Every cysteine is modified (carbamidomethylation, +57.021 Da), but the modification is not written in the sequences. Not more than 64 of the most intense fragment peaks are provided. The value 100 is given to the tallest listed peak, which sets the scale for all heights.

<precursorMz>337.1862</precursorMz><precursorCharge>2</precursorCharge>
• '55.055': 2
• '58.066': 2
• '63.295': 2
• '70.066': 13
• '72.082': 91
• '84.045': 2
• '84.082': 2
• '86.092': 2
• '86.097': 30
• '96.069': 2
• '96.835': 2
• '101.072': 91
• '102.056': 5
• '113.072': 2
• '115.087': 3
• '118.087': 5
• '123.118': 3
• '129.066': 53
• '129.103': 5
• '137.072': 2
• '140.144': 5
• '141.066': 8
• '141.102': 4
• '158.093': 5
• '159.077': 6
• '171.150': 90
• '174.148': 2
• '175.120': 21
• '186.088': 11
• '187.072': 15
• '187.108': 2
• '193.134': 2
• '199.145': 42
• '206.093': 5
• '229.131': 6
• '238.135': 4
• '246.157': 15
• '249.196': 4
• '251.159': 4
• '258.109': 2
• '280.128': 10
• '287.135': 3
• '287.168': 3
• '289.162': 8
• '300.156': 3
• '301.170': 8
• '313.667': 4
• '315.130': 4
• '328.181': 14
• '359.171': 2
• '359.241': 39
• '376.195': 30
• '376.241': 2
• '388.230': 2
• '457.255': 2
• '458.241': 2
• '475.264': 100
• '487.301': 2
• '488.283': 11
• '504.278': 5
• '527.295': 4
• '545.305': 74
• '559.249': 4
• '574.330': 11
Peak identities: a2 at 101.072; y5 at 545.305; b2 at 129.066; y3 at 359.241; imm L/I at 86.097; y1 at 175.120; y2 at 246.157; int. GE at 187.072; prec-H2O²⁺ at 328.181; b3 at 186.088; y4 at 488.283; y2-NH3 at 229.131; int. GE-CO at 159.077; imm E at 102.056; a3 at 158.093; y5-H2O at 527.295; b4 at 315.130; a4 at 287.135; int. GEI at 300.156; int. AGE at 258.109; imm E-H2O at 84.045
Likeliest peptide: GAGEIAR
Certainty: high, 98%
Mods: none
Formula: C27H48N10O10
Cleavages seen: 5 of 6
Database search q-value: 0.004
Source protein: Probable glutathione S-transferase 7 (gst-7, P91253)
Taxon: Caenorhabditis elegans
Residues whose order the peaks leave open: G1-A2

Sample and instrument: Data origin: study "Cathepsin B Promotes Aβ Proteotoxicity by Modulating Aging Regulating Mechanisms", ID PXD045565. Organism(s): Caenorhabditis elegans. Recorded for this sample: material: whole worm protein extract; extract: anti-Cy5 immunoprecipitation of probe-labelled proteins, gel band 20-70 kDa. Proteolysis: trypsin. Instrument: Q Exactive; fragmentation: HCD.